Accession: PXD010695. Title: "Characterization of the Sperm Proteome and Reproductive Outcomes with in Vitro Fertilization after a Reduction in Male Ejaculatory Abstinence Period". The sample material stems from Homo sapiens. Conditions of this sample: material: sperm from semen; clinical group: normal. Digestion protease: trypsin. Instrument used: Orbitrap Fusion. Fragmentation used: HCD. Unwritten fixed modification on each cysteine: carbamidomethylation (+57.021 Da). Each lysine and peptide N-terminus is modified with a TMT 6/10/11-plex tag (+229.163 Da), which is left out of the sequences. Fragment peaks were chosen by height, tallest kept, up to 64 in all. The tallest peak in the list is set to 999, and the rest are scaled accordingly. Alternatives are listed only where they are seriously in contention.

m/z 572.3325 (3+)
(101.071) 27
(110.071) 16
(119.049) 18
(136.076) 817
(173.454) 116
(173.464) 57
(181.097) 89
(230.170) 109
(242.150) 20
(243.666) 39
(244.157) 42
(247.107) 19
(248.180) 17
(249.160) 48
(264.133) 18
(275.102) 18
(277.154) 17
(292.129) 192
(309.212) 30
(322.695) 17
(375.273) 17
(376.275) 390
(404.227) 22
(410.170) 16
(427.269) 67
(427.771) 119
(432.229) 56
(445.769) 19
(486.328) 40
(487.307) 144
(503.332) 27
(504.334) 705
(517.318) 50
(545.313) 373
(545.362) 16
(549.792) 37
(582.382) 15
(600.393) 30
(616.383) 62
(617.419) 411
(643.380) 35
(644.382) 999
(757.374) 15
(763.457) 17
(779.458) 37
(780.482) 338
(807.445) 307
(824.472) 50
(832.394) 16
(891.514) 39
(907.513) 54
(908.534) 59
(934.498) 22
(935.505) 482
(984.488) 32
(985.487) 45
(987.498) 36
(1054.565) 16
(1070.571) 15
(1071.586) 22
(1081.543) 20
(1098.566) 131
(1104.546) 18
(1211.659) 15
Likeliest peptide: DSLVYQYLQK (very strong)
Calculated mass: 1713.9707 Da
Mass error: +2.9 ppm
Intensity explained: 84%
Cleavages seen: 8 of 9
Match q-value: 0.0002
Organism: Homo sapiens
Observed mass: 1713.976 Da
Order taken from the database: D1-S2
Ion assignments: 644.382 is b4, 136.076 is Y immonium, 504.334 is y2, 935.505 is b6, 617.419 is y3, 376.275 is y1, 545.313 is b3, 780.482 is y4, 807.445 is b5, 292.129 is int(YQ), 487.307 is y2-NH3, 1098.566 is b7, 230.170 is intact tag, 616.383 is a4, 908.534 is y5, 432.229 is b2, 907.513 is a6, 517.318 is a3, 249.160 is int(YL-CO), 244.157 is y2-NH3 2+, 891.514 is y5-NH3, 600.393 is y3-NH3, 309.212 is y3 2+, 101.071 is Q immonium, 242.150 is int(LQ), 1081.543 is b7-NH3, 264.133 is int(YQ-CO), 277.154 is int(YL), 763.457 is y4-NH3, 1211.659 is b8, 1070.571 is a7